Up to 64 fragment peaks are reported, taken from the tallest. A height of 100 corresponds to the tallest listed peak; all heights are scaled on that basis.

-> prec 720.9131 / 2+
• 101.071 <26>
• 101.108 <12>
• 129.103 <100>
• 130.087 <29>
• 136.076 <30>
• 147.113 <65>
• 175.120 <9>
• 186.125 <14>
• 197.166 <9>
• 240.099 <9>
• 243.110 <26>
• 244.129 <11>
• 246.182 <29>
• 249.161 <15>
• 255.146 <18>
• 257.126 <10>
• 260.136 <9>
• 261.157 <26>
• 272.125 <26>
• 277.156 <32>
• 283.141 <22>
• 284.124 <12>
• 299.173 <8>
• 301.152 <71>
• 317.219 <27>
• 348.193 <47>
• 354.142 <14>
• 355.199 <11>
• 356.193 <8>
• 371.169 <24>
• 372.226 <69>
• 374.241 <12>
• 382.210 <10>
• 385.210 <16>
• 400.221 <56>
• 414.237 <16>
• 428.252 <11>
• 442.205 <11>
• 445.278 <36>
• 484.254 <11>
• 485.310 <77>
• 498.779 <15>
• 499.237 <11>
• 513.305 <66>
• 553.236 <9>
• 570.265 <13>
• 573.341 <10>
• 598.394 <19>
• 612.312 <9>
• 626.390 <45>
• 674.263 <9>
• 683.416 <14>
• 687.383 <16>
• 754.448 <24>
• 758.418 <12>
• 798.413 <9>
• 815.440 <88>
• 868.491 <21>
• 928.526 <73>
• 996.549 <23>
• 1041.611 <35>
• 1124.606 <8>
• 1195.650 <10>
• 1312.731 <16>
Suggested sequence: KGDVIIGANQQAVK
Estimated probability: 99%
Modified residues: none | Monoisotopic mass: 1439.8096 Da | Cleavages seen: 13 of 13 | Observed mass: 1439.812 Da | Residues whose order the peaks leave open: none
Fragment annotation:
y1: 147.113
y2: 246.182
y3: 317.219
y4: 445.278
y5: 573.341
y6: 687.383
y7: 758.418
y8: 815.440
y9: 928.526
y10: 1041.611
y13: 1312.731
b2: 186.125
b3: 301.152
b4: 400.221
b5: 513.305
b6: 626.390
b7: 683.416
b8: 754.448
b9: 868.491
b10: 996.549
b10++: 498.779
b11: 1124.606
b12: 1195.650
y1-H2O: 129.103
y1-NH3: 130.087
y4-NH3: 428.252
y8-NH3: 798.413
b3-H2O: 283.141
b3-NH3: 284.124
b4-H2O: 382.210
a1: 101.108
a4: 372.226
a5: 485.310
a6: 598.394
internal NQ: 243.110
internal QQ: 257.126
internal GDV: 272.125
internal QAV: 299.173
internal IGAN: 356.193
internal NQQ: 371.169
internal GDVI: 385.210
internal ANQQ: 442.205
Q immonium: 101.071

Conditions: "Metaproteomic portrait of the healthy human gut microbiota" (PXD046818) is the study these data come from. Sample conditions: organism: human gut metagenome; material: feces; clinical group: healthy. Digested with trypsin. Instrument and fragmentation method: orbitrap, HCD.